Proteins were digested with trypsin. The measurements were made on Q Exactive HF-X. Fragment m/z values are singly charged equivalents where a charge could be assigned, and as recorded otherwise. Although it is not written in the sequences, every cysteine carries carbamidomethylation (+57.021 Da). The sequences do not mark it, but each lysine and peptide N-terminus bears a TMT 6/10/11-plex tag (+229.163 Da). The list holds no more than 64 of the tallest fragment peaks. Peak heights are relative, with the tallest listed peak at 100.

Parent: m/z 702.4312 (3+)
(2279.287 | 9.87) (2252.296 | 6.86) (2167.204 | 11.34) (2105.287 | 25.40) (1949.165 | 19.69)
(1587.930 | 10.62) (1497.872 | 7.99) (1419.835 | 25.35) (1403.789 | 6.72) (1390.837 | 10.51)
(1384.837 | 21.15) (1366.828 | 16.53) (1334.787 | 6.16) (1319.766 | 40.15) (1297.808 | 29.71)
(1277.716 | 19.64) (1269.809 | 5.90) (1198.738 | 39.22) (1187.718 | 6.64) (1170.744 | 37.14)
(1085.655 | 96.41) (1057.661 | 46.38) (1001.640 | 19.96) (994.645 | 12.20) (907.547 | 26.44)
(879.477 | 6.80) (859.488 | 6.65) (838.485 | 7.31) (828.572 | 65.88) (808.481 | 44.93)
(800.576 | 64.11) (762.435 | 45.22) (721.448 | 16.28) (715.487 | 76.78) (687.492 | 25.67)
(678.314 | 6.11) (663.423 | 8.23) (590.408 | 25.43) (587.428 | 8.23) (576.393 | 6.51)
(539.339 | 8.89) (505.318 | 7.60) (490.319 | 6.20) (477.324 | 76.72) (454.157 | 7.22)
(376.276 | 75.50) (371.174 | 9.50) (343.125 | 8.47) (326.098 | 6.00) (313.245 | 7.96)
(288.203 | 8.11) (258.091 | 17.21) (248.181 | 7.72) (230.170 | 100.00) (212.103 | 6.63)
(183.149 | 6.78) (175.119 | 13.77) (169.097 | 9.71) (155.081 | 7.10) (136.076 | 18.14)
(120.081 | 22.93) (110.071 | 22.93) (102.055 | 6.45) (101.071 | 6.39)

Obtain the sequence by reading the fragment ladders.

The 3+ precursor at m/z 702.4312 corresponds to a neutral mass of 2104.272 Da.

Reading from the C-terminal end, the y series starts at water plus a proton (19.018):
y1 376.276: +357.258 = K(+229.16)
y2 477.324: +101.048 = T
y3 590.408: +113.084 = L/I
y4 721.448: +131.040 = M
y5 808.481: +87.033 = S
y6 907.547: +99.066 = V
y? 1277.716: +370.169 = a gap that this step does not resolve
Subtracting the last y ion from MH+: 827.56 = a gap that this step does not resolve

Here is the b series, read from the N-terminus and starting from a proton (1.007):
b1 587.428: +586.421 = K(+229.16) with the terminal +229.16
b2 715.487: +128.059 = Q
b3 828.572: +113.085 = L/I
b5 1085.655: +257.083 = possibly C(+57.02) + P, or E + Q
b6 1198.738: +113.083 = L/I
b7 1297.808: +99.070 = V
b8 1384.837: +87.029 = S

Putting the steps together: KQL{257.083}LVSMLTK. This is not a full sequence. Mass does not tell L from I, so L stands for either.

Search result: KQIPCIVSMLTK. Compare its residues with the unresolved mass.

- PC[Carbamidomethyl]: calculated 257.083, observed 257.083
The whole peptide comes to 2104.272 Da, against 2104.272 measured.

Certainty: 99%
Assignments: 230.170: tag ion | 1085.655: b5+ | 715.487: b2+ | 477.324: y2+ | 376.276: y1+ | 828.572: b3+ | 800.576: a3+ | 1057.661: a5+ | 808.481: y5+ | 1198.738: b6+ | 1170.744: a6+ | 1297.808: b7+ | 907.547: y6+ | 687.492: a2+ | 590.408: y3+ | 2105.287: prec+ | 1384.837: b8+ | 1277.716: y9+ | 258.091: PC internal | 1366.828: b8-H2O+ | 721.448: y4+ | 371.174: IPC internal | 587.428: b1+ | 1497.872: b9-H2O+ | 101.071: immonium Q | 1269.809: a7+